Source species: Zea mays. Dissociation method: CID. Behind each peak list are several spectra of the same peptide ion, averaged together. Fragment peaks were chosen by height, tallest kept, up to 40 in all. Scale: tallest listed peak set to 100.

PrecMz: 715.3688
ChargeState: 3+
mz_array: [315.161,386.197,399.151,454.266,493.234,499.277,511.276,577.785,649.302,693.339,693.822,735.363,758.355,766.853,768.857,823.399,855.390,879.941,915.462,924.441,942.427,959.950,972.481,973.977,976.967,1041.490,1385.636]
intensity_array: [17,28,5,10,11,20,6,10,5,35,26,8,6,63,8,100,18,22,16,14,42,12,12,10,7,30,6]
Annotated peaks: 855.390 y8 | 942.427 y9 | 1041.490 y10 | 577.785 y11^2 | 1385.636 y13 | 693.339 y13^2 | 766.853 y14^2 | 823.399 y15^2 | 879.941 y16^2 | 915.462 y17^2 | 972.481 y18^2 | 315.161 b3 | 386.197 b4 | 499.277 b5 | 649.302 y12-NH3^2 | 758.355 y14-NH3^2 | 976.967 b19-NH3^2
Best candidate: SLNALIFAC(cam)IVSGNHTEAAR
P(correct): 99%
Mods: carbamidomethylation on C9 | Formula: C92H150N28O29S | Matched intensity: 80% | Stretches of unproven order: S1-L2, A8-C9, G13-R20